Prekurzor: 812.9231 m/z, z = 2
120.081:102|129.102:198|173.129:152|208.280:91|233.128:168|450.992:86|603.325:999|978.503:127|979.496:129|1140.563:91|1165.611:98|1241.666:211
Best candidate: TVPYSVFIDPPFSR
Reliability: 60%
Alternatives: nothing close
Precursor neutral mass: 1623.832 Da
Fragment matches: 603.325: y(5) | 978.503: y(8) | 173.129: a(2) | 120.081: immonium F

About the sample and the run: Sample species: Eubacterium maltosivorans. Cell pellets were sonicated, reduced (DTT), denatured (urea), alkylated (acrylamide), cleaned up by PAC on speedbeads, trypsin-digested overnight; peptides analysed by nanoLC-MS/MS on an Orbitrap Exploris 480. Experimental condition: material: cells; medium: basal medium with 2.5 g/L peptone and 2.5 g/L yeast extract; treatment: betaine; dose: 20 mM; time: late exponential phase. Digested with trypsin. For these measurements the instrument was Orbitrap Exploris 480 and fragmentation was done by HCD.